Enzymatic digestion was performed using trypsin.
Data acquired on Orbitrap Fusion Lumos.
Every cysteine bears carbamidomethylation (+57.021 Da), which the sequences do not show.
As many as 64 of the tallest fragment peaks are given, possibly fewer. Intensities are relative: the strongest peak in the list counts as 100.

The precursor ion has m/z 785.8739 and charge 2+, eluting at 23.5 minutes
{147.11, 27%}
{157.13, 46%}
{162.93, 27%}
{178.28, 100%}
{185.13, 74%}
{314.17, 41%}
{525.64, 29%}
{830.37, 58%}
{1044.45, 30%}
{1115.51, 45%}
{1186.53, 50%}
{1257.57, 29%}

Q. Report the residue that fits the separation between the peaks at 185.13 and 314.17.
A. Gap of 129.04 observed, consistent with residue mass 129.04 for glutamate (E).

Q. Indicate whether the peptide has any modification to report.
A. Modifications to report: none.

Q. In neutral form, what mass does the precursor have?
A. Neutral mass: 1569.733 Da; formula: (m/z − 1.00728) × 2.

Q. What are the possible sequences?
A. ALEAAAVDHSSDEQK, near certain

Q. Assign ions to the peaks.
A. 185.13 b2 | 830.37 y7 | 1186.53 y11 | 157.13 a2 | 1115.51 y10 | 314.17 b3 | 1044.45 y9 | 1257.57 y12 | 147.11 y1

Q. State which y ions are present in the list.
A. y1, y7, y9, y10, y11 and y12.

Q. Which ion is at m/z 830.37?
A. m/z 830.37 is y7: the last 7 residues (HSSDEQK), charge 1+.

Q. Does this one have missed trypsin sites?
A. No missed cleavages.

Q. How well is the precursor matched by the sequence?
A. Against the calculated m/z of 785.8708, the error is +3.9 ppm.